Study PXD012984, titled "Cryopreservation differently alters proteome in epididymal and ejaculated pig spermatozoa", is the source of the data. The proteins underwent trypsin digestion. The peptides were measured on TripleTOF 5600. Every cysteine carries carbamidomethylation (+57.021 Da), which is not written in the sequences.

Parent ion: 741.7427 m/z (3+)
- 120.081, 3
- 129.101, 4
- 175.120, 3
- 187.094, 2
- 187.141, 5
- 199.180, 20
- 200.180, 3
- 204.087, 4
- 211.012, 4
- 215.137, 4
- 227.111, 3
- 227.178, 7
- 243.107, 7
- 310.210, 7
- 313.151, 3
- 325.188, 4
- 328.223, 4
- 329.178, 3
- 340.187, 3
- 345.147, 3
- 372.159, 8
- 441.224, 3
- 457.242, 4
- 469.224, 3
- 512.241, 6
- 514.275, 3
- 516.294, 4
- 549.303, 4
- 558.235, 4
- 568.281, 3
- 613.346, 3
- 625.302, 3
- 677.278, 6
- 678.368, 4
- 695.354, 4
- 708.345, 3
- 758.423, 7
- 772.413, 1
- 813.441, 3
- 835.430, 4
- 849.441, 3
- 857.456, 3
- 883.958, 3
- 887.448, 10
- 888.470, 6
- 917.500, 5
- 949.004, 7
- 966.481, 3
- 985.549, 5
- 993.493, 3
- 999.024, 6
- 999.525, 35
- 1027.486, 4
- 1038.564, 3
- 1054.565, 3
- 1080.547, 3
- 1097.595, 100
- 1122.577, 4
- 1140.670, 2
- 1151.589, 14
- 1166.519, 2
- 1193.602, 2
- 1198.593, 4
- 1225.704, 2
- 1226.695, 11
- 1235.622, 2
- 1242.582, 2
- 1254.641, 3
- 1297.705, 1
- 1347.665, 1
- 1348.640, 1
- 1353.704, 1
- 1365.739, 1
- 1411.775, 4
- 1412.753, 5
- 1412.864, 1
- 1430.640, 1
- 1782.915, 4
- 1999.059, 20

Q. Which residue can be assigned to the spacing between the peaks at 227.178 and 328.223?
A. Difference 101.045, in line with threonine (T) (residue mass 101.048).

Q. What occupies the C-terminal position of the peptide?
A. Arginine, symbol R.

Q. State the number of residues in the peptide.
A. Peptide length = 18 residues.

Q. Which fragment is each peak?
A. y1 (175.120), a2 (199.180), b2 (227.178), b3-18 (310.210), b3 (328.223), int(PIE) (340.187), int(TINQ) (457.242), y4 (516.294), y9(2+) (549.303), int(NQEW) (558.235), y10(2+) (613.346), y6 (758.423), y7 (887.448), y16(2+) (999.024), y9-17 (1080.547), y9 (1097.595), y10 (1225.704), y11 (1411.775), y14 (1782.915)

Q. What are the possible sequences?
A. LITINQEWKPIEELQNVR (99%)

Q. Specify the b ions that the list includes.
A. b2 and b3.

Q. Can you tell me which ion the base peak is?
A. The peak at m/z 1097.595 is y9: the last 9 residues (PIEELQNVR), charge 1+.

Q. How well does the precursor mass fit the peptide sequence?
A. A theoretical m/z of 741.7426 puts the error at +0.2 ppm.